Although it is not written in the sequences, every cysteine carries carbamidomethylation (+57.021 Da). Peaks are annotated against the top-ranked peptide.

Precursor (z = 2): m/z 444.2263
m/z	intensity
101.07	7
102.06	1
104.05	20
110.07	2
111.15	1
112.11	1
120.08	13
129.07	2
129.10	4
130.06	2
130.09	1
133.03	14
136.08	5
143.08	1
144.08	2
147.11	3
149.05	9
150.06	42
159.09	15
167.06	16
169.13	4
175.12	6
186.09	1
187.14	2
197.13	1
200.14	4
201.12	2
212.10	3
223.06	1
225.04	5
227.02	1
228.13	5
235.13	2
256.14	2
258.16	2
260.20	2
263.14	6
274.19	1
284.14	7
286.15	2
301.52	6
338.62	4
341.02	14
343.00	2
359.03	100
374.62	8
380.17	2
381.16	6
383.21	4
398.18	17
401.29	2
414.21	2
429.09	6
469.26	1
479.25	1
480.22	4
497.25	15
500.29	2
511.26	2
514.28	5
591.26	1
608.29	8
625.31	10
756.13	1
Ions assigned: y1 +M at 150.06, y2 +I at 263.14, b2 +NP at 212.10, b3 +W at 398.18, b4 +V at 497.25, b5 +Q at 625.31, b3-NH3 at 381.16, b4-H2O at 479.25, b4-NH3 at 480.22, b5-NH3 at 608.29, a4 at 469.26, int WVQ at 414.21, int PWVQ at 511.26, Imm-Q at 101.07, Imm-M at 104.05, Imm-W at 159.09
Plausible peptides:
1) NPWVQIM - good
PTMs: none | Formula: C41H62N10O10S | Mass error: +1.1 ppm | Backbone bonds with an ion: 5 of 6 | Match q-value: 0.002 | Observed mass: 886.438 Da | Cleavage: one end was not made by the enzyme | Stretches of unproven order: N1-P2

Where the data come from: Sample conditions: organism: Gallus gallus; fraction: high-pH fraction 7. Proteolysis was carried out with trypsin. Recorded with HCD fragmentation (instrument: Q Exactive).